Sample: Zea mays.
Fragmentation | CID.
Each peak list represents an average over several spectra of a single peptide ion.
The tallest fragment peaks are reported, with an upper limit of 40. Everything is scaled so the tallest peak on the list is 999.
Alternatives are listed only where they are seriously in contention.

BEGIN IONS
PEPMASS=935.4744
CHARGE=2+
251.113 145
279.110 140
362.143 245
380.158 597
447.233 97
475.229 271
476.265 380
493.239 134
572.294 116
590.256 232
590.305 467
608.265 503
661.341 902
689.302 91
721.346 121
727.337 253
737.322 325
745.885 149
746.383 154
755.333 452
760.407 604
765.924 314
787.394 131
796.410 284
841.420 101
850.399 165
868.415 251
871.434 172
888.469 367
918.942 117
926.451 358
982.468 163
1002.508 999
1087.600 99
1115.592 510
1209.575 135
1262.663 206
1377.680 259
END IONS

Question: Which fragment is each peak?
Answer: {"y9": 1002.508, "y6": 661.341, "y7": 760.407, "b3": 380.158, "y10": 1115.592, "b5": 608.265, "y5": 590.305, "b6": 755.333, "y4": 476.265, "y8": 888.469, "prec-H2O 2+": 926.451, "b6-H2O": 737.322, "y14 2+": 796.410, "b4-H2O": 475.229, "y12": 1377.680, "a6": 727.337, "b7": 868.415, "b3-H2O": 362.143, "b5-H2O": 590.256, "y11": 1262.663, "y8-NH3": 871.434, "b7-H2O": 850.399, "y13 2+ isotope": 746.383, "y13 2+": 745.885, "a2": 251.113, "b2": 279.110, "b10": 1209.575, "b4": 493.239, "y14-H2O 2+": 787.394, "y5-H2O": 572.294}

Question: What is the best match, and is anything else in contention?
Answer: MFTLDFLNQVANSLEK [0.99]

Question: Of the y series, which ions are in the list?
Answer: y4, y5, y6, y7, y8, y9, y10, y11, y12, y13 and y14.

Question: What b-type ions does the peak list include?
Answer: b2, b3, b4, b5, b6, b7 and b10.

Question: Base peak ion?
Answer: m/z 1002.508, ion y9, the last 9 residues (NQVANSLEK), charge 1+.